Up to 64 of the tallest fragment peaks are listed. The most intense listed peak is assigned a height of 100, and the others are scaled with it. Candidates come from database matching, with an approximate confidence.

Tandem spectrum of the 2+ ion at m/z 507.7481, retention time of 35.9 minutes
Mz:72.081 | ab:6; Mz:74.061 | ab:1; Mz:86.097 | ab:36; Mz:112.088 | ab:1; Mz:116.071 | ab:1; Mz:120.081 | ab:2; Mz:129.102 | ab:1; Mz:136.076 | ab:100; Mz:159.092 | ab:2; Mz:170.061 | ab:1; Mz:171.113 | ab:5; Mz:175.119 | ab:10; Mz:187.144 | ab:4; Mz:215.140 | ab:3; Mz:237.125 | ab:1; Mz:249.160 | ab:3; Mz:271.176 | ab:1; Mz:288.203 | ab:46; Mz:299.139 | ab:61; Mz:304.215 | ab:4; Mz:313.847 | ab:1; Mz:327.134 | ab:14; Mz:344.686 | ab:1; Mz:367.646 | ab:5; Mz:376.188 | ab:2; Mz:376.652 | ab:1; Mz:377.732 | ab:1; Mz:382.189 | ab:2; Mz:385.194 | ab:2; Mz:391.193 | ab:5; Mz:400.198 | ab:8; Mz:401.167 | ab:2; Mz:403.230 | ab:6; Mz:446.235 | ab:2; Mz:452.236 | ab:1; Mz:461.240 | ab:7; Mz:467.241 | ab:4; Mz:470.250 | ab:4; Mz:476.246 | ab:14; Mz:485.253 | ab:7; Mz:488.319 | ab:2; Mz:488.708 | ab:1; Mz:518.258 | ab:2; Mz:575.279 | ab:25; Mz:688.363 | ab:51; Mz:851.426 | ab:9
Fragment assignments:
- 175.119: y1 +R
- 288.203: y2 +I
- 403.230: y3 +D
- 518.258: y4 +D
- 575.279: y5 +G
- 688.363: y6 +L
- 344.686: y6 2+
- 851.426: y7 +Y
- 327.134: b2 +YY
- 271.176: y2-NH3
- 299.139: a2
- 171.113: internal LG
- 401.167: internal LGDD
- 86.097: L/I immonium
- 112.088: R-NH3 immonium
- 136.076: Y immonium
Best match: YYLGDDIR
P(correct): 0.99
Competing matches: none in contention
PTMs: none
Molecular formula: C46H67N11O15
Theoretical neutral mass: 1013.4818 Da
Mass error: -0.2 ppm
Matched intensity: 79%
Backbone bonds with an ion: 7 of 7
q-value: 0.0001
Source protein: Slr1063 protein (slr1063, P72899)
Protein's organism: Synechocystis sp.
Neutral mass: 1013.482 Da

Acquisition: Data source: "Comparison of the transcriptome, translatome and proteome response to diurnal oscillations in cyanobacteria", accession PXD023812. The origin of the sample is Synechocystis sp. PCC 6803 substr. GT-I. Recorded for this sample: strain: PCC 6803 substrain GT-I; material: cells; medium: BG-11; setting: turbidostat photobioreactor, artificial day-night light regime, 7% CO2. Enzyme used for proteolysis: trypsin. The mass spectrometer used was Q Exactive HF, with HCD as the fragmentation method.